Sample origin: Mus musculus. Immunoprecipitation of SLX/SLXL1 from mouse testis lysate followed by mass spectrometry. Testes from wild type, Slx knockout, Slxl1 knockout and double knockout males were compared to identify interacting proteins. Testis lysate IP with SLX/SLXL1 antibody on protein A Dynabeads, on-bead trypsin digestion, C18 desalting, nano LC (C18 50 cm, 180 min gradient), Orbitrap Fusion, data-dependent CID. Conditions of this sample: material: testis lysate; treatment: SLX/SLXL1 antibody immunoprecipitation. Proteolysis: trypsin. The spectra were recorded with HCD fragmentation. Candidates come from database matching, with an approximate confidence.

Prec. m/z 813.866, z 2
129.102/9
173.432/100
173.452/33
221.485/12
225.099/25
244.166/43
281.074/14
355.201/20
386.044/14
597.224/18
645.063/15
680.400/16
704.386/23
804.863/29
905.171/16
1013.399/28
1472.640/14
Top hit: HSEQDSAEELEQPK
Match confidence: 90%
PTMs: none | Chemical formula: C66H103N19O29 | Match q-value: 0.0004 | Protein match: X-linked retinitis pigmentosa GTPase regulator (Rpgr, Q9R0X5) | Position in protein: 696-709 | Precursor neutral mass: 1625.717 Da | Stretches of unproven order: H1-S2, E3-D5, S6-E9, L10-Q12, P13-K14
Fragment annotation: 244.166: y2, 804.863: p-H2O(2+), 1013.399: b9, 225.099: b2, 355.201: y3-NH3, 597.224: b5, 1472.640: y13-NH3, 129.102: y1-H2O